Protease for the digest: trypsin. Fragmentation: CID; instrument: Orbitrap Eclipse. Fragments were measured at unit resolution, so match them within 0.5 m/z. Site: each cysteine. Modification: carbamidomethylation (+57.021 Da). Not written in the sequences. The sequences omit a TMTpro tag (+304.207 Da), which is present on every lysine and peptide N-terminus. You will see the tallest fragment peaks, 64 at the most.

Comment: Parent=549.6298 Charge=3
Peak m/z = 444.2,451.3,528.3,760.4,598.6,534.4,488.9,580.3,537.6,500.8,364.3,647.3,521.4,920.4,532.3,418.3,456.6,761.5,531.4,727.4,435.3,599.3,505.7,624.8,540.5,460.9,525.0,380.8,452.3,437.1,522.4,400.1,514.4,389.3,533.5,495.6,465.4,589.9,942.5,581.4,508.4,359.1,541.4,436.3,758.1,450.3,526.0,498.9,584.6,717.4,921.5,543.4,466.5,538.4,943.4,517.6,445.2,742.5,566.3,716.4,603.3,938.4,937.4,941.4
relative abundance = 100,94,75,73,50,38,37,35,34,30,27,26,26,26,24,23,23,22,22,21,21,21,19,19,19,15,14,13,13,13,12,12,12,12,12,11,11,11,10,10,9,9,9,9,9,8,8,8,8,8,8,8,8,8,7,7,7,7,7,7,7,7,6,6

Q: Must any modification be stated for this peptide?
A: The answer is yes: oxidation on M7.

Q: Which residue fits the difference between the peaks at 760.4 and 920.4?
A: The step is 160.0; cysteine (C) with carbamidomethylation has residue mass 160.0 and matches it.

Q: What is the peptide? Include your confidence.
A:
1) VDGALCM(+15.99)EK	secure

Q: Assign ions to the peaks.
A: 451.3 (y1); 580.3 (y2); 727.4 (y3); 364.3 (y3²⁺); 444.2 (y4²⁺); 500.8 (y5²⁺); 647.3 (b4); 760.4 (b5); 380.8 (b5²⁺); 920.4 (b6); 460.9 (b6²⁺); 534.4 (b7²⁺); 598.6 (b8²⁺); 742.5 (b5-H2O); 589.9 (b8-H2O²⁺); 452.3 (y1 iso1); 581.4 (y2 iso1); 761.5 (b5 iso1); 921.5 (b6 iso1)